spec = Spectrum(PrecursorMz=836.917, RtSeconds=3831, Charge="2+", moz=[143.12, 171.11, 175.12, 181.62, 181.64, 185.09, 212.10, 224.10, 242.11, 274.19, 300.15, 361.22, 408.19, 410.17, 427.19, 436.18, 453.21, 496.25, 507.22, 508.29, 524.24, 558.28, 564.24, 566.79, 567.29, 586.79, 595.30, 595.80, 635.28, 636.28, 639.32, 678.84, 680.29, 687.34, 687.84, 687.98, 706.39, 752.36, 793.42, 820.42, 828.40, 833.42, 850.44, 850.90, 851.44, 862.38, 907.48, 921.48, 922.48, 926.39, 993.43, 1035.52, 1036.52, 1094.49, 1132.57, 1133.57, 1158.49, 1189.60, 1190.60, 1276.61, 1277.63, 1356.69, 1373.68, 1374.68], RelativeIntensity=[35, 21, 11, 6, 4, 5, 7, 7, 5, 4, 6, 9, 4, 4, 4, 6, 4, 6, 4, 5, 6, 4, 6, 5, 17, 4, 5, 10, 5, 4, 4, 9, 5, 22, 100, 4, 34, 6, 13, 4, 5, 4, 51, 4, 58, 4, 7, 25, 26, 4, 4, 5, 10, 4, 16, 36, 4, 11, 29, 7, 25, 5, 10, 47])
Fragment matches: 143.12 a2, 171.11 b2, 175.12 y1, 224.10 int. PSG-H2O, 242.11 int. PSG, 274.19 y2, 300.15 b3, 361.22 y3, 427.19 int. PNAGS, 508.29 y4, 524.24 int. PSGPNA, 558.28 y11-NH3++, 566.79 y11++, 586.79 y12-NH3++, 595.30 y12++, 687.34 y14++, 706.39 y6, 752.36 b8, 793.42 y7, 828.40 prec-NH3++, 833.42 y8-NH3, 850.44 y8, 921.48 y9, 922.48 y9 iso1, 1035.52 y10, 1132.57 y11, 1189.60 y12, 1276.61 y13, 1373.68 y14
Candidate peptides:
1. GIEPSGPNAGSPTFSVR (confidence 0.99)
PTMs: none
Share of listed intensity explained: 44%
Backbone bonds with an ion: 14 of 16
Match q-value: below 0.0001
Neutral mass: 1671.819 Da

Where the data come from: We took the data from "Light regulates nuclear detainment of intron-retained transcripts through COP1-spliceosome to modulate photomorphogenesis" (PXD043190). The sample is from Arabidopsis thaliana. Digestion enzyme: trypsin. Which instrument and fragmentation? Orbitrap Fusion and HCD.